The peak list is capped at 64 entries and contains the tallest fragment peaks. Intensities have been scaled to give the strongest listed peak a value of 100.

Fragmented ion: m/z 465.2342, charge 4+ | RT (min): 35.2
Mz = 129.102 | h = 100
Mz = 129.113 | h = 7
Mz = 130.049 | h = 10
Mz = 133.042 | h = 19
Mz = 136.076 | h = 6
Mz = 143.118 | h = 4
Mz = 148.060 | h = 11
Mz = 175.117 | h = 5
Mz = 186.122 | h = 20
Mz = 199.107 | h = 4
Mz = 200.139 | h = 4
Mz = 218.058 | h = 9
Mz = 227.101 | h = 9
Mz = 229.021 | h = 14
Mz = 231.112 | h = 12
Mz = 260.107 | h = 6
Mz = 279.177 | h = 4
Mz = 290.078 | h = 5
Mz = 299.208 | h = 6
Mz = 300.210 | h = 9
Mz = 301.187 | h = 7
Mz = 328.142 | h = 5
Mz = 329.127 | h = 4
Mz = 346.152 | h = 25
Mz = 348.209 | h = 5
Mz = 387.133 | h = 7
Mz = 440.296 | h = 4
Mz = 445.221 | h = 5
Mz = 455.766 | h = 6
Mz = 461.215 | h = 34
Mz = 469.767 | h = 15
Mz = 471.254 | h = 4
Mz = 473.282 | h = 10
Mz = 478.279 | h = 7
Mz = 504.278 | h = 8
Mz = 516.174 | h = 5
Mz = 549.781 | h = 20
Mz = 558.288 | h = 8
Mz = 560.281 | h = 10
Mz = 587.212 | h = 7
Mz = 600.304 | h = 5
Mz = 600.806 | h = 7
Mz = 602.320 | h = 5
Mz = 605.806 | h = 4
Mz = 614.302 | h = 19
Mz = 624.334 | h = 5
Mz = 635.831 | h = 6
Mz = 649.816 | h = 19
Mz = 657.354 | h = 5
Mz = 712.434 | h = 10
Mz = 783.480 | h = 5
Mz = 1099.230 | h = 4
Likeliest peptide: KAVGDKLPEC[+57.0215]EAVC[+57.0215]GKP, 0.99
Chemical formula: C78H132N22O26S2; Calculated mass: 1856.9125 Da; Precursor error: -2.6 ppm; Bond coverage: 10 of 16; Order not fixed by the main ion series: K1-A2, G4-D5, K6-L7, P8-E9, G15-P17
Annotated peaks: {"y4": 461.215, "C[+57.0215]GK internal": 346.152, "b10^2": 549.781, "b11^2": 614.302, "C(cam) immonium": 133.042, "b12^2": 649.816, "b9^2": 469.767, "y4^2": 231.112, "y5": 560.281, "b7": 712.434, "PEC[+57.0215]EA internal": 587.212, "y3": 301.187, "PEC[+57.0215] internal": 387.133, "b3": 299.208, "VC[+57.0215]GK internal": 445.221, "PEC[+57.0215]E internal": 516.174, "b7-17^2": 348.209, "b5": 471.254, "b2": 200.139}

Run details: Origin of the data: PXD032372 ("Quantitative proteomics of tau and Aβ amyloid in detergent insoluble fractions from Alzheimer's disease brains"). The sample material stems from Homo sapiens. Conditions of this sample: material: frontal cortex; clinical group: Alzheimer's disease. The digesting enzyme was Lys-N. The mass spectrometer used was Orbitrap Eclipse, with HCD as the fragmentation method.